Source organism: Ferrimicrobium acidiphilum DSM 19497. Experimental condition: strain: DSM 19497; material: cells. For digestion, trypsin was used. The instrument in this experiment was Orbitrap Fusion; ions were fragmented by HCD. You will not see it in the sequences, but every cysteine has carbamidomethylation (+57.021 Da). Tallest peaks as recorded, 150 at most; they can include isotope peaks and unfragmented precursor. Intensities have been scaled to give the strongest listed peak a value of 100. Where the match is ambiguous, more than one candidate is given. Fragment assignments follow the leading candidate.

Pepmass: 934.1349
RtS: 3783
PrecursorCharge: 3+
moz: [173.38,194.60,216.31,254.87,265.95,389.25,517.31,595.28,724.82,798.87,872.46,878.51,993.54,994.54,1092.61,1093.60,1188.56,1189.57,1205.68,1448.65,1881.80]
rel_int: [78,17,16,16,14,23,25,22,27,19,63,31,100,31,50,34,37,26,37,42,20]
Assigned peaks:
- y3 +TIR, 389.25
- y4 +Q, 517.31
- y7 +TFL, 878.51
- y8 +D, 993.54
- y9 +V, 1092.61
- b9, 872.46
- b12 +SND, 1188.56
- b14 +ME, 1448.65
- y8 iso1, 994.54
- y9 iso1, 1093.60
- b12 iso1, 1189.57
Best candidate: APGTM(+15.99)VSIVSNDMEFLVDTFLQTIR
ID confidence: good
Modified residues: oxidation on M5; Theoretical neutral mass: 2799.3823 Da; Error: +0.2 ppm; Bond coverage: 8 of 24; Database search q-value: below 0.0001; From protein: NAD-specific glutamate dehydrogenase (gdhB, A0A0D8FYP6); Neutral mass: 2799.383 Da